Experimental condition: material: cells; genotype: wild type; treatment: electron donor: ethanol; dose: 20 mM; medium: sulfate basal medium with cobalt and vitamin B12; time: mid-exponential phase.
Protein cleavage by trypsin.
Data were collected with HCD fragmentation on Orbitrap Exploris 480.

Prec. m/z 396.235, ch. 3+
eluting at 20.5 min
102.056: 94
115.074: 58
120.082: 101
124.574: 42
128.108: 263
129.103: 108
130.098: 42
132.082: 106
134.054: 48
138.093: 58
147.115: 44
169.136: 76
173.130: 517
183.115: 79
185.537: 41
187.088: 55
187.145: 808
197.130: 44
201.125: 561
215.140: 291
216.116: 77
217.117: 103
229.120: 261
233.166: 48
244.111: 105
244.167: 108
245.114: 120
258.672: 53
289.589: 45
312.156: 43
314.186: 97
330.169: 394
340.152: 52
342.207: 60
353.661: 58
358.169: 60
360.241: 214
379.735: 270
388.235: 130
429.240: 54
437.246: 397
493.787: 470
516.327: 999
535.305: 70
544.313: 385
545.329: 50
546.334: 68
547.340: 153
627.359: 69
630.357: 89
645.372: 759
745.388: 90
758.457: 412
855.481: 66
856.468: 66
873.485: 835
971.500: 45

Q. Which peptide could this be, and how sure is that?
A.
1. VTLDLEGVGRK (prob. 0.99)

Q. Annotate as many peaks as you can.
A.
ion	m/z
y_5	516.327
y_8	873.485
int(TL-CO)	187.145
y_6	645.372
b_2	201.125
a_2	173.130
y_9^2	493.787
y_7	758.457
y_8^2	437.246
int(TLD)	330.169
y_10^2	544.313
int(TL)	215.140
y_7^2	379.735
int(LD)	229.120
y_3	360.241
y_1-H2O	129.103
y_6-H2O^2	314.186
immonium E	102.056
b_2-H2O	183.115
y_10-H2O^2	535.305
y_6-H2O	627.359
y_8-H2O	855.481
y_8-NH3	856.468
int(LDL)	342.207
b_4	429.240
y_5^2	258.672
y_1	147.115
int(TL-H2O)	197.130
int(TLD-H2O)	312.156

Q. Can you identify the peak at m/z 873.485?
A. The peak at m/z 873.485 is the ion y_8, which here means the last 8 residues (DLEGVGRK), charge 1+.

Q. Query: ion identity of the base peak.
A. The ion y_5 gives the peak at m/z 516.327; it corresponds to the last 5 residues (GVGRK), charge 1+.